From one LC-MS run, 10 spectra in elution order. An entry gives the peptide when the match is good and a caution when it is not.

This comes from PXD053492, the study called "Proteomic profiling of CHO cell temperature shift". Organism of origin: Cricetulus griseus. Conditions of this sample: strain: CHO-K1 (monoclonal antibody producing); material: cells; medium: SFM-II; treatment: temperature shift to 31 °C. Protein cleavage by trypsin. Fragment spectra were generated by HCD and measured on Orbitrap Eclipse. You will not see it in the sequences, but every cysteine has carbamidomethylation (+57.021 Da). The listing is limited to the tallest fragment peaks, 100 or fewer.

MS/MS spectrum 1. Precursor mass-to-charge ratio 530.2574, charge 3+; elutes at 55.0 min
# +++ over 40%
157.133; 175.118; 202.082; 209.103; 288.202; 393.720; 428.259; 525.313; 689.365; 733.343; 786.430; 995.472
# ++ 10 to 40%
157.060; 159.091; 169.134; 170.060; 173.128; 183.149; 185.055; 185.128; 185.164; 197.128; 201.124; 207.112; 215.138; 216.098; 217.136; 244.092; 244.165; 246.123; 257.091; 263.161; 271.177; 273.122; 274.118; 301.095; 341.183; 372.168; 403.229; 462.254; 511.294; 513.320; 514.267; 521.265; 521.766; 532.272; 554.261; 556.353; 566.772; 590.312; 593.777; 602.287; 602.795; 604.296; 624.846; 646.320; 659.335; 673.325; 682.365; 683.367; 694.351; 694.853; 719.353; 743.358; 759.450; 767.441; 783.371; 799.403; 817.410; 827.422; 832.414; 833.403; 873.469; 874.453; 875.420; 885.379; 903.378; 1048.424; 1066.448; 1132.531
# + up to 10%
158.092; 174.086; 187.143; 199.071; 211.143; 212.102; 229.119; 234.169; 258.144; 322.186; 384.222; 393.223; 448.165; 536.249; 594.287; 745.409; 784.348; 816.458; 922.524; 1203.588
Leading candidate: SNAIAHYVSNEDLR, 99%
What each peak is:
y1-17 158.092
a2 174.086
y1 175.118
b2-17 185.055
b2 202.082
y2-17 271.177
b3 273.122
y2 288.202
internal IAH 322.186
internal AHY 372.168
internal AIAH 393.223
y3 403.229
y4-18 514.267
y4 532.272
y9(2+) 566.772
b11(2+) 593.777
y10(2+) 602.287
y5 646.320
y12(2+) 694.351
y12(2+) M+1 694.853
y6 733.343
y7 832.414
y8 995.472
y9 1132.531

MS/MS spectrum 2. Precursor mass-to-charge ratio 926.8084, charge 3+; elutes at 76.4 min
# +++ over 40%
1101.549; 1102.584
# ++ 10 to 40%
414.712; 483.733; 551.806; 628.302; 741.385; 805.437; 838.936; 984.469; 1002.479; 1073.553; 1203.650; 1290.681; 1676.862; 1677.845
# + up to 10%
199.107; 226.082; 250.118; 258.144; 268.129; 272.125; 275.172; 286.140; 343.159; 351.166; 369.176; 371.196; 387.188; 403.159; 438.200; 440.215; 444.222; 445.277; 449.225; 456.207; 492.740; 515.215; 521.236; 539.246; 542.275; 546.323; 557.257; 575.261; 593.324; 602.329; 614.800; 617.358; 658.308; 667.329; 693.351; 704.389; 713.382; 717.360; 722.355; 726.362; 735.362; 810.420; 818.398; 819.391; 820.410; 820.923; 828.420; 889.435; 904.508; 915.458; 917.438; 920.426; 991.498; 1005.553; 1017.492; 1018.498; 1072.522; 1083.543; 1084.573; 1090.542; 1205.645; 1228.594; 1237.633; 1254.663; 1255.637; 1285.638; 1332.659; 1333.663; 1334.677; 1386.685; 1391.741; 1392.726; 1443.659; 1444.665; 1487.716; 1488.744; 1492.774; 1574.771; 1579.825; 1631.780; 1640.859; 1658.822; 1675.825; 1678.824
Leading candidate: RQDDLISSSVPSTTSTPTVTSATGLQK selected as M+1, 99%
What each peak is:
internal TP 199.107
y2-17 258.144
internal PST-18 268.129
y2 275.172
internal PST 286.140
b6(2+) 371.196
internal PSTT 387.188
b7(2+) 414.712
y4 445.277
b8-18(2+) 449.225
b9-18(2+) 492.740
b4 515.215
b10-18(2+) 542.275
y5 546.323
y11(2+) 551.806
internal PSTTST 575.261
y12-18(2+) 593.324
y12(2+) 602.329
y6 617.358
b5 628.302
y7 704.389
b14-18(2+) 735.362
b6 741.385
y8 805.437
b7-18 810.420
b7 828.420
y17(2+) 838.936
y9 904.508
b8 915.458
b9-18 984.469
b9 1002.479
y10 1005.553
b21-17(2+) 1072.522
a10 1073.553
b10-18 1083.543
b10 1101.549
y12 1203.650
b12 1285.638
y13 1290.681
b13 1386.685
y14 1391.741
b14 1487.716
y15 1492.774
b15 1574.771
y16 1579.825
b16 1675.825
y17 1676.862

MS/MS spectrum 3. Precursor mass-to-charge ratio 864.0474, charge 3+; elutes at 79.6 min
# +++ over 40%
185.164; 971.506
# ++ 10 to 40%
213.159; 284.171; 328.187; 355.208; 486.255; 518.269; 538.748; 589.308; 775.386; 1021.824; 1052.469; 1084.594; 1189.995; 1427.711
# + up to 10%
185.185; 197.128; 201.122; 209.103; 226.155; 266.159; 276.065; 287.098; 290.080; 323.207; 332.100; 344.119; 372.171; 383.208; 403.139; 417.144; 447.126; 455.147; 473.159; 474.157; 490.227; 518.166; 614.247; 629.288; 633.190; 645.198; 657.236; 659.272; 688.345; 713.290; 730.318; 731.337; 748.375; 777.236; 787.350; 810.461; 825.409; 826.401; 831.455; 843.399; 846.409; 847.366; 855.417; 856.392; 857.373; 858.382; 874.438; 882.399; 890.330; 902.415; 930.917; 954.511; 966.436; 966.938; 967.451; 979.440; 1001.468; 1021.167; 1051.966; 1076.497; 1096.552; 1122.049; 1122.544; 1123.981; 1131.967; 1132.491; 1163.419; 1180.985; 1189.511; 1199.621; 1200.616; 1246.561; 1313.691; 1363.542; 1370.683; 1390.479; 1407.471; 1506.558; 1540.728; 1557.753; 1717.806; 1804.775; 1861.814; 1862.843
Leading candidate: VIDCGNAGSCEGGNDLPVWAYAHK, 99%
What each peak is:
a2 185.164
internal PV 197.128
internal AH 209.103
b2 213.159
y2-18 266.159
internal DC 276.065
y2 284.171
internal GND 287.098
internal CE 290.080
b3 328.187
internal CGN 332.100
internal GGND 344.119
y3 355.208
internal PVW 383.208
internal CGNA 403.139
internal DCGN 447.126
y8(2+) 486.255
y4 518.269
y5 589.308
b6 659.272
internal PVWAYA 688.345
b7-17 713.290
b7 730.318
y6 775.386
precursor-17(3+) 858.382
y16(2+) 902.415
y17(2+) 930.917
y18(2+) 966.436
y18(2+) M+1 966.938
y8 971.506
y20(2+) 1051.966
y9 1084.594
y22-17(2+) 1180.985
y22(2+) 1189.511
y10 1199.621
y10 M+1 1200.616
y12 1370.683
y13 1427.711
b15 1506.558

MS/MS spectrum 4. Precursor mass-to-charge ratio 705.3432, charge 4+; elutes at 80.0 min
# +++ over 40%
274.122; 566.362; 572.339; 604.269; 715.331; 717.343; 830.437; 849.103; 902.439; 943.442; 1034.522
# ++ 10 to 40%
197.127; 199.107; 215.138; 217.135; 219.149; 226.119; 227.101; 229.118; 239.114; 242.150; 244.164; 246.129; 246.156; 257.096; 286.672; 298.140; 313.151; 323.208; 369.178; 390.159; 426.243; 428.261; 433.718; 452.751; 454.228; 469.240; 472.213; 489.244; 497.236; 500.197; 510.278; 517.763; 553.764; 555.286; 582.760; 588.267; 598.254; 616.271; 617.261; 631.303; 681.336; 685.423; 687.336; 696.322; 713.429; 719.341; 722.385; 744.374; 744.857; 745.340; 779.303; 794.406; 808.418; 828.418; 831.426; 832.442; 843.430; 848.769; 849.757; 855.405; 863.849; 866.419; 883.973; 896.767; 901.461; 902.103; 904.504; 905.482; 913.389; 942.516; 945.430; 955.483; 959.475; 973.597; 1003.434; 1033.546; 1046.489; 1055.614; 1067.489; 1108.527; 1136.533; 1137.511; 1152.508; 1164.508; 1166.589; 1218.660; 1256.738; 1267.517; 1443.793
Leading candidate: LCYNSDHEN(deam)LKPQYLEQLPSQLK, 50%; LCYN(deam)SDHENLKPQYLEQLPSQLK, 25%
What each peak is under the best match:
a2 246.129
b2 274.122
y5(2+) 286.672
internal PSQ 313.151
y5 572.339
y6 685.423
y12(2+) 722.385
y21(3+) 849.103
y22(3+) 902.439
y8 942.516
b16(2+) 1003.434
y17(2+) 1033.546
y9 1055.614
b17(2+) 1067.489
y10 1218.660
y12 1443.793

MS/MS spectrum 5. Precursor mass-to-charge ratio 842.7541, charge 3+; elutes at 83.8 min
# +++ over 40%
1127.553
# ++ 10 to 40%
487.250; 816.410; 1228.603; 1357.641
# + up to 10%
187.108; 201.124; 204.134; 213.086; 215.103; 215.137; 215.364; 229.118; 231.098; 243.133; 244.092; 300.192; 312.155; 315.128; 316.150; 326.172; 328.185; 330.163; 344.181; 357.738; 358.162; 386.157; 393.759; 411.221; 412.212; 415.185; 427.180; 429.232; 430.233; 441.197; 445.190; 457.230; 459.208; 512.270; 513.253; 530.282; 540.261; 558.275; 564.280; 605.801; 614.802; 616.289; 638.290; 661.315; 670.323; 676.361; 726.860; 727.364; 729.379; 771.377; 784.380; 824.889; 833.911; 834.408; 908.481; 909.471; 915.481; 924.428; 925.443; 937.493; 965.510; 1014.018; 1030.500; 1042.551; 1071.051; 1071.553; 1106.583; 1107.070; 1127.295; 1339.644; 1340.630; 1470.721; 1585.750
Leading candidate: ADVDISGPKVEVSTPEVSVEGPEGK selected as M+1, 90%
What each peak is:
y2-17 187.108
internal IS 201.124
y2 204.134
internal DV 215.103
internal DI 229.118
y3-17 316.150
internal PEV 326.172
internal VDI 328.185
y4-18 412.212
y4 430.233
y5 487.250
internal PEVSV 512.270
y11(2+) 564.280
y12-18(2+) 605.801
y12(2+) 614.802
y6 616.289
y8-18 784.380
y10 1030.500
y11 1127.553
y12 1228.603

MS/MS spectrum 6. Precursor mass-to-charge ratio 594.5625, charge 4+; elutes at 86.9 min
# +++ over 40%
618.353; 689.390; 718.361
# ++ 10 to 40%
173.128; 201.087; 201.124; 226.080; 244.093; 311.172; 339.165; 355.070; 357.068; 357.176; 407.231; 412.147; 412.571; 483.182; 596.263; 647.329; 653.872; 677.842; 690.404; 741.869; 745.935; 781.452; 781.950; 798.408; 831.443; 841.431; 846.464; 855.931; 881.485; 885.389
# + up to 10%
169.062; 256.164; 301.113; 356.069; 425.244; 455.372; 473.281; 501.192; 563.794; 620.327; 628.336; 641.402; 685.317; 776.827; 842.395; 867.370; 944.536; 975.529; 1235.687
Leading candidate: EGDQAIAEALAAPNHFVLKPQR, 90%
What each peak is:
b2-18 169.062
internal AIA 256.164
internal GDQ 301.113
b4-18 412.147
y10(3+) 412.571
b5-18 483.182
b5 501.192
b6-18 596.263
y10(2+) 618.353
y5 641.402
y11(2+) 653.872
b7 685.317
y12(2+) 689.390
y13(2+) 745.935
y14(2+) 781.452
y14(2+) M+1 781.950
b9-18 867.370
y16(2+) 881.485
b9 885.389
y10 1235.687

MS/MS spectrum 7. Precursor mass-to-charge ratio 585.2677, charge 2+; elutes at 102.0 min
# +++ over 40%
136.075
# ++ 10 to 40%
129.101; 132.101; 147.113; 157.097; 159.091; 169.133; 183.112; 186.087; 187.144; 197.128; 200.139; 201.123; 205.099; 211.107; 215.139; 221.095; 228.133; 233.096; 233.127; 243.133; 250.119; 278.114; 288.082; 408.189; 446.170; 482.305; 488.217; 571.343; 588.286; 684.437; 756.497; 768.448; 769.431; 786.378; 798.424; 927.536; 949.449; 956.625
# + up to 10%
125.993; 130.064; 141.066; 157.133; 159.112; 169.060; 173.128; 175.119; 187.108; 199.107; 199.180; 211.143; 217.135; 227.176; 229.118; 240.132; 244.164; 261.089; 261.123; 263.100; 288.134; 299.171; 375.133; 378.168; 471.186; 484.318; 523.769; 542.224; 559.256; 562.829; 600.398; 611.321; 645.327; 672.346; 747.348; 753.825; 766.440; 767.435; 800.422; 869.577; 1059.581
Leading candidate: LNMEAINYMA, 80%
What each peak is:
imm Y 136.075
a2 200.139
b2-17 211.107
y2 221.095
b2 228.133
internal AIN 299.171
internal NME 375.133
internal NMEA 446.170
b4-17 471.186
b4 488.217
b5-17 542.224
b5 559.256
b6 672.346
b7 786.378
b8 949.449

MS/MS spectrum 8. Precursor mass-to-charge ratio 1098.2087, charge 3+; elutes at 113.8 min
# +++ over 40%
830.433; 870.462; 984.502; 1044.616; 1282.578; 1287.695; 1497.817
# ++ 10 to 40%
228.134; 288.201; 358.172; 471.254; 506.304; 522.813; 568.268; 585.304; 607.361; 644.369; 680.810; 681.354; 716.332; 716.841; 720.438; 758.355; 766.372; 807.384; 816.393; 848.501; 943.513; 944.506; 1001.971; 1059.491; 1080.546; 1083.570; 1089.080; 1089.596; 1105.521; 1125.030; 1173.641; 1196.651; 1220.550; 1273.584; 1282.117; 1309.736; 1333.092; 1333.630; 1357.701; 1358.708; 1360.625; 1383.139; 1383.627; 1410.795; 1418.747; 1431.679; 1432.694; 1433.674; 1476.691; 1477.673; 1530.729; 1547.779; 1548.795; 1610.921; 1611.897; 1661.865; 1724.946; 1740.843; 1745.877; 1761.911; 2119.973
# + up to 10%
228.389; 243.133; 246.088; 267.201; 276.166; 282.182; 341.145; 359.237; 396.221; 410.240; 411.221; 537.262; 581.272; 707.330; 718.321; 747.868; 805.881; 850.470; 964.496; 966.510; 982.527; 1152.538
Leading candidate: LSQTSNVDKEEEAVTIEMNEPVQLTFALR selected as M+1, 25%
What each peak is:
y2 288.201
internal NEP 341.145
y3 359.237
y4 506.304
y9(2+) 522.813
y5 607.361
y11(2+) 644.369
b12(2+) 680.810
b13-18(2+) 707.330
b13(2+) 716.332
y6 720.438
b15-18(2+) 807.384
b15(2+) 816.393
y7 848.501
y17(2+) 966.510
y9 1044.616
y10 1173.641
y11 1287.695
b12 1360.625
y12 1418.747
b13 1431.679
b13 M+1 1432.694
b14 1530.729
y13 1547.779
y13 M+1 1548.795
y15 1761.911

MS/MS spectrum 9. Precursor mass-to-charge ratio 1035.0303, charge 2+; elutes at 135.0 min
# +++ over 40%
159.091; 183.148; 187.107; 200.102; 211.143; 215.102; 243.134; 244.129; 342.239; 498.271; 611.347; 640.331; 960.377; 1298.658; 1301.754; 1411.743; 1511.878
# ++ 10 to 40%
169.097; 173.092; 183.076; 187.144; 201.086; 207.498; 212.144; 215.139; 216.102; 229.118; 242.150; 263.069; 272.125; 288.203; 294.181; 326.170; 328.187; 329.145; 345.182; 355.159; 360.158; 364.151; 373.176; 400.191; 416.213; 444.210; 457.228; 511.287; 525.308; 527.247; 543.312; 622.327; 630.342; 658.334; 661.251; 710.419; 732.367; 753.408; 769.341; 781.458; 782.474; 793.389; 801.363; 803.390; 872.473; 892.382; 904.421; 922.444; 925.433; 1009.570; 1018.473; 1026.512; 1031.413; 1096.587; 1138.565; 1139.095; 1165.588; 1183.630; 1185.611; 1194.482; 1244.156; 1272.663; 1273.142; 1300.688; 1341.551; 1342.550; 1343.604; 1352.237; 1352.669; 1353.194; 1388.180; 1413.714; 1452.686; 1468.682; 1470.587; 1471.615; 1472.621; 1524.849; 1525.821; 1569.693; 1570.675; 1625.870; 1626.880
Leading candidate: TAAAETLIDSSEVAVIGFFK, 90%
What each peak is:
b2 173.092
b3 244.129
internal AAE 272.125
y2 294.181
a5 416.213
b5 444.210
y4 498.271
b6-18 527.247
y5 611.347
a7 630.342
b7-18 640.331
b7 658.334
y6 710.419
b8-18 753.408
y7 781.458
y9 1009.570
y10 1096.587
y11 1183.630
y12 1298.658
y13 1411.743
y15 1625.870
y15 M+1 1626.880

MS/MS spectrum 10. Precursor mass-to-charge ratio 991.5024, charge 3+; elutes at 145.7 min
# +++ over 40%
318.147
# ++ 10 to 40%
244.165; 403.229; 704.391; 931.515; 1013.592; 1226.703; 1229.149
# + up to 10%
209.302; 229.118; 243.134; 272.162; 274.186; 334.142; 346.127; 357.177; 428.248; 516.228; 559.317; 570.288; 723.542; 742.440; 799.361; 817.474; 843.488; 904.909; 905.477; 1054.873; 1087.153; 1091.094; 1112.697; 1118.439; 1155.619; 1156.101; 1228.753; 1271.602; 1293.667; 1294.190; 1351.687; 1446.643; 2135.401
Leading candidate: GLTDEFEELEFLSTINVGLTSIANLPK + a sodium ion in place of a proton (+21.982 Da) (site open), 40%
What each peak is:
y2 244.165
b3 272.162
internal TINV 428.248
b5 516.228
y7 742.440
y8 843.488
y10 1013.592
y20(2+) 1091.094
y21(2+) 1155.619
y12 1226.703
y22(2+) 1229.149
y23(2+) 1293.667